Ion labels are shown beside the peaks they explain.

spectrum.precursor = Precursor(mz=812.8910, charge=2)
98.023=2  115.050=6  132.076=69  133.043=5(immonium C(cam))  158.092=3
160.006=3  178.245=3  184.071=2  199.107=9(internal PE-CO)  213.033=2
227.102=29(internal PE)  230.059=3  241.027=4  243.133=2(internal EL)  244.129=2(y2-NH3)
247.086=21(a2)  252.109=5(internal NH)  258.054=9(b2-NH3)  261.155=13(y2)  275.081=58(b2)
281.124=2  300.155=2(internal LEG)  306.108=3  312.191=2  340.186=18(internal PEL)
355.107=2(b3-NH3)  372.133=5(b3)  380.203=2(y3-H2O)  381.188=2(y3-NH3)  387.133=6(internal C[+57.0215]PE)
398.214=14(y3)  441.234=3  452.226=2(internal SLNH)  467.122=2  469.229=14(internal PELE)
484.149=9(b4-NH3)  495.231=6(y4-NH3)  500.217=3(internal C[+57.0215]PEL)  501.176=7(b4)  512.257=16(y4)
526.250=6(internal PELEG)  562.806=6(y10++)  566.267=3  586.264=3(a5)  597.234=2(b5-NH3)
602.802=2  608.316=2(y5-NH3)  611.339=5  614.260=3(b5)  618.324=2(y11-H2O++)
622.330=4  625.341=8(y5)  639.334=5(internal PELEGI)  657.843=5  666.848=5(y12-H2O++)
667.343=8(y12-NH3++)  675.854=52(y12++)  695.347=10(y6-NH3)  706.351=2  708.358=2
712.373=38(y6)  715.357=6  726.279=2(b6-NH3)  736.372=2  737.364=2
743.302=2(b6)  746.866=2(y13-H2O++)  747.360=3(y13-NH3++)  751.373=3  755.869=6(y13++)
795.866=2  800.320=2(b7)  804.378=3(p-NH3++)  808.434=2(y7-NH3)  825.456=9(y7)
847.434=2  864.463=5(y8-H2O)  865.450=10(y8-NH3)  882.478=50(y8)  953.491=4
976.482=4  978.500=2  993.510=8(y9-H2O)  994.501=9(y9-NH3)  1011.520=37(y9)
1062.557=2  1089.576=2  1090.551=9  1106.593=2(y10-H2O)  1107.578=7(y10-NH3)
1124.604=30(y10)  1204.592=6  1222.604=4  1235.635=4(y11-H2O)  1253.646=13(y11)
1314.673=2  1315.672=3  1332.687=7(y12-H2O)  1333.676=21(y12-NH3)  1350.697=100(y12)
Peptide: NC[+57.0215]PELEGISLNHNK
Match confidence: 0.99
PTMs: carbamidomethylation on C2
Formula: C67H109N21O24S
Explained intensity: 80%
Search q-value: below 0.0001
Stretches of unproven order: N13-K14

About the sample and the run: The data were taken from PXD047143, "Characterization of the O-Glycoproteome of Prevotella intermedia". The sample was obtained from Prevotella intermedia ATCC 25611 = DSM 20706. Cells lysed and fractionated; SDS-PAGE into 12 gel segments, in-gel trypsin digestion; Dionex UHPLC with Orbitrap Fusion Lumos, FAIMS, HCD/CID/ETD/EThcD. Sample conditions: strain: ATCC 25611. The peptides come from proteins digested with trypsin. Which instrument? Orbitrap Fusion Lumos.